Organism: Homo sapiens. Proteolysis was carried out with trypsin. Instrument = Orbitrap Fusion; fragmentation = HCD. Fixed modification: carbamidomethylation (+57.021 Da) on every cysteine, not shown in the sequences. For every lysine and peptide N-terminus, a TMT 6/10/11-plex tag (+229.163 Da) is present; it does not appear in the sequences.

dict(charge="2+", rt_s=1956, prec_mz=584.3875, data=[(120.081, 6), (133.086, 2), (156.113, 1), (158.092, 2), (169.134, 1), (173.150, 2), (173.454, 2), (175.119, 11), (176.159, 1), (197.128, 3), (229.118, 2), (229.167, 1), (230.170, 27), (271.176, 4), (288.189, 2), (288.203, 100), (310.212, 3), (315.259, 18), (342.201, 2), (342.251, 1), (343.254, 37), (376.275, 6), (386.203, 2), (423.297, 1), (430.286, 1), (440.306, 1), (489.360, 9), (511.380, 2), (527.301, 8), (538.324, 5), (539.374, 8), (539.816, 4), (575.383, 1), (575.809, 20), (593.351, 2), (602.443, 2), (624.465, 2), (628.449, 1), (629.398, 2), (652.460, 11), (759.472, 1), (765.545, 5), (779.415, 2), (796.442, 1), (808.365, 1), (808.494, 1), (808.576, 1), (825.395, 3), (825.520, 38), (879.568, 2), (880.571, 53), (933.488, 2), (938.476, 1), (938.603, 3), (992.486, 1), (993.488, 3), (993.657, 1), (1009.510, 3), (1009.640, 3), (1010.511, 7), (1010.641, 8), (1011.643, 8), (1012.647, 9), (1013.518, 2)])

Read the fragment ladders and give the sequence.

The precursor's neutral mass is 1166.760 Da, given m/z 584.3875 and charge 2+.

y-ion ladder, read starting at the C-terminus, from H2O plus a proton (19.018):
y1 175.119: +156.101 = R
y2 288.203: +113.084 = L/I
y? 629.398: +341.195 = a gap, not read here
y? 825.520: +196.122 = a gap that may be P + V (this step gives no order)
Subtract the last y ion from the whole peptide (MH+): 342.25 = L/I with the terminal +229.16

The b ladder begins at 1.007 (a proton) and is read from the N-terminus:
b1 343.254: +342.247 = L/I with the terminal +229.16
b2 440.306: +97.052 = P
b3 539.374: +99.068 = V
b4 652.460: +113.086 = L/I
b5 765.545: +113.085 = L/I
b6 880.571: +115.026 = D
b7 993.657: +113.086 = L/I
Whole peptide (MH+, less water) minus the last b ion: 156.10 = R

Spectrum assigned to LPVIIDLR (calc. 1166.759 Da). These steps cannot tell L from I.

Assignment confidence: very high
Fragment assignments:
175.119  y1
288.203  y2
629.398  y5
825.520  y7
343.254  b1
440.306  b2
539.374  b3
652.460  b4
765.545  b5
880.571  b6
993.657  b7
158.092  y1-NH3
271.176  y2-NH3
386.203  y3-NH3
808.494  y7-NH3
315.259  a1
511.380  a3
624.465  a4
575.383  p-H2O^2+
169.134  internal-PV-CO
197.128  internal-PV
229.118  internal-ID
310.212  internal-PVI
342.201  internal-IID
423.297  internal-PVII
538.324  internal-PVIID
230.170  tag ion